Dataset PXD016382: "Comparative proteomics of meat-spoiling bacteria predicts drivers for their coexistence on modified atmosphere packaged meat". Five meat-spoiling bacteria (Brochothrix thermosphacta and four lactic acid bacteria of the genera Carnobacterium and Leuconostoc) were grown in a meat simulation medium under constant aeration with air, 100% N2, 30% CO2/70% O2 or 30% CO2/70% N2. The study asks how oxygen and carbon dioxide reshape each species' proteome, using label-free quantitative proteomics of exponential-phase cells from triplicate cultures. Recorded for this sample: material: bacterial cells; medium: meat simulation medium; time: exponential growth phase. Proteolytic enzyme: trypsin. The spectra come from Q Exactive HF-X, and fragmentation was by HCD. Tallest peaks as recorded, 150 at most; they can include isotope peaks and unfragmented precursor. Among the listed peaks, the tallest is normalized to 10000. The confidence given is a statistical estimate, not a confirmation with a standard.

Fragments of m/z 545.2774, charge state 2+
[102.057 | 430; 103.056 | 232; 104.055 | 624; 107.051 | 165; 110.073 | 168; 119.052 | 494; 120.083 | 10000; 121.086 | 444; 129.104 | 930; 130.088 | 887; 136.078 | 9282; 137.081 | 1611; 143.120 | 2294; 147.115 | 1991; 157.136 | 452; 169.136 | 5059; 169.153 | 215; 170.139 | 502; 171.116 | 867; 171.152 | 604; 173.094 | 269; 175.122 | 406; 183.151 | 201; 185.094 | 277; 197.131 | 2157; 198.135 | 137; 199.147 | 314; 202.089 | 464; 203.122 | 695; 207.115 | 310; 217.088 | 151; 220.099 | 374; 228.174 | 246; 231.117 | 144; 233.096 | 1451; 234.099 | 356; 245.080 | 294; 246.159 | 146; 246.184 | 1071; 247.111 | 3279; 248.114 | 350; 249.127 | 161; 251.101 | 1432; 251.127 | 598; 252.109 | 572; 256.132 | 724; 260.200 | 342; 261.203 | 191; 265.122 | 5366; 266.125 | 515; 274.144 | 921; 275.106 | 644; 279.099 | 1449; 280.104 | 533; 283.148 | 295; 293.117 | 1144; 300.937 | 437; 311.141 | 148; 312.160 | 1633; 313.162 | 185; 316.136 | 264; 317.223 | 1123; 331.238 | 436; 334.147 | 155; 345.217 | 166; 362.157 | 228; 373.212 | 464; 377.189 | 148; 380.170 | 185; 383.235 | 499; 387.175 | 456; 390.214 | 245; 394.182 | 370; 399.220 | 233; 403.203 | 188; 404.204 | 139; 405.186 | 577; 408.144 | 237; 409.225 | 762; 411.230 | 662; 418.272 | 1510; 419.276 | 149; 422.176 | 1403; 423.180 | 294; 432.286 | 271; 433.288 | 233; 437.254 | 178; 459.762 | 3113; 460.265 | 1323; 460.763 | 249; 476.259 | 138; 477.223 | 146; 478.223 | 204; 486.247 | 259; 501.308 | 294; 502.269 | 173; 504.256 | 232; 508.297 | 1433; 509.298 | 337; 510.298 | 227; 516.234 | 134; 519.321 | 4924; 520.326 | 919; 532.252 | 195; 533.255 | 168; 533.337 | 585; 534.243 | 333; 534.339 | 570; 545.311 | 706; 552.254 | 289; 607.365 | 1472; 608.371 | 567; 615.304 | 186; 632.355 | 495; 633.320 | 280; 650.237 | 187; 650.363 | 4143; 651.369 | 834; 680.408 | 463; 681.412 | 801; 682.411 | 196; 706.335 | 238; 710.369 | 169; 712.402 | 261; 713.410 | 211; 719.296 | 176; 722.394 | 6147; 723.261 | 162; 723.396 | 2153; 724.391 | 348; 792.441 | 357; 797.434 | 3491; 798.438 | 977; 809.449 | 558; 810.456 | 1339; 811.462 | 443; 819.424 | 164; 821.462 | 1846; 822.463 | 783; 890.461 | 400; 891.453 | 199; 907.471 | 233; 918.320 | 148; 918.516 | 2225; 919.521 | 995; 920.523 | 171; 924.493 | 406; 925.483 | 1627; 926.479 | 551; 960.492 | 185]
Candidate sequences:
#1 EYFMTTAVK (99%)
PTMs: none
Elemental formula: C50H76N10O15S
Error: +17.4 ppm
Bond coverage: 8 of 8
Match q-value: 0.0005
Precursor neutral mass: 1088.540 Da
Order not fixed by the main ion series: none
Labelled peaks: 102.057 [a(1)], 104.055 [M immonium], 120.083 [F immonium], 121.086 [F immonium 13C], 129.104 [y(1)-H2O], 130.088 [y(1)-NH3], 136.078 [Y immonium], 137.081 [Y immonium 13C], 143.120 [int(AV-CO)], 147.115 [y(1)], 171.116 [int(AV)], 173.094 [int(TA)], 228.174 [y(2)-H2O], 233.096 [int(MT)], 234.099 [int(MT) 13C], 246.184 [y(2)], 256.132 [int(TTA-H2O)], 265.122 [a(2)], 266.125 [a(2) 13C], 274.144 [int(TTA)], 275.106 [b(2)-H2O], 283.148 [int(YF-CO)], 293.117 [b(2)], 311.141 [int(YF)], 316.136 [int(MTT-H2O)], 317.223 [y(3)], 334.147 [int(MTT)], 362.157 [int(FMT-H2O)], 373.212 [int(TTAV)], 380.170 [int(FMT)], 390.214 [y(7)-H2O^2], 399.220 [y(7)^2], 405.186 [int(MTTA)], 418.272 [y(4)], 419.276 [y(4) 13C], 422.176 [b(3)-H2O], 423.180 [b(3)-H2O 13C], 501.308 [y(5)-H2O], 519.321 [y(5)], 520.326 [y(5) 13C], 632.355 [y(6)-H2O], 650.363 [y(6)], 651.369 [y(6) 13C], 797.434 [y(7)], 798.438 [y(7) 13C], 960.492 [y(8)]
Further peaks fit a co-eluting peptide: VVAIDISDEK (2+), giving 199.147 [b(2)], 478.223 [y(4)], 706.335 [y(6)], 819.424 [y(7)], 890.461 [y(8)]